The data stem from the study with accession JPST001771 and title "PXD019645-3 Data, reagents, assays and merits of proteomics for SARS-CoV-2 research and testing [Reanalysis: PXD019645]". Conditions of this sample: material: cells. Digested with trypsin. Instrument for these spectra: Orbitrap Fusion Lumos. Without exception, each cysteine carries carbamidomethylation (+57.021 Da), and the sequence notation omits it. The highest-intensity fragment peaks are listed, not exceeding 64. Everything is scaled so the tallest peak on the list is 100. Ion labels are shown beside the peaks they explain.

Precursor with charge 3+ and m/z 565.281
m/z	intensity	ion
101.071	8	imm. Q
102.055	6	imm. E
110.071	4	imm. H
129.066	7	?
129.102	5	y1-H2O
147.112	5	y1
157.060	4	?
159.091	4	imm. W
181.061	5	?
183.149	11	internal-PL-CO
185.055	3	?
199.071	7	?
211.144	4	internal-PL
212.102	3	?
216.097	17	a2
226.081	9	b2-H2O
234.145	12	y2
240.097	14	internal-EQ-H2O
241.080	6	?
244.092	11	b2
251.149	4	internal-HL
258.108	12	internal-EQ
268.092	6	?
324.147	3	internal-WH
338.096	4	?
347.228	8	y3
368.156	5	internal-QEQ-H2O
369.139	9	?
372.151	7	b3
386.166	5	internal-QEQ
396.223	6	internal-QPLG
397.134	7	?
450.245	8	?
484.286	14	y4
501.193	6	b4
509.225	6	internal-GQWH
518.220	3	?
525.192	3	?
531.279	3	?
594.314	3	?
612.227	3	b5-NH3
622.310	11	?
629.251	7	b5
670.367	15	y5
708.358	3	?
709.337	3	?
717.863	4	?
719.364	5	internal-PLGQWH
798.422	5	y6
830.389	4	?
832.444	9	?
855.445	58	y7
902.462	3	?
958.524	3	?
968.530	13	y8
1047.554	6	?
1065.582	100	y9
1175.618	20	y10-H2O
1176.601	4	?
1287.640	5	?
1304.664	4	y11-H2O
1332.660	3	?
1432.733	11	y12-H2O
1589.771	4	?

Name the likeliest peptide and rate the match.
NEQEQPLGQWHLSK
P(correct): 99%

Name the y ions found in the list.
y1, y2, y3, y4, y5, y6, y7, y8 and y9.

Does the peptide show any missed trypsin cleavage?
Missed cleavages: none.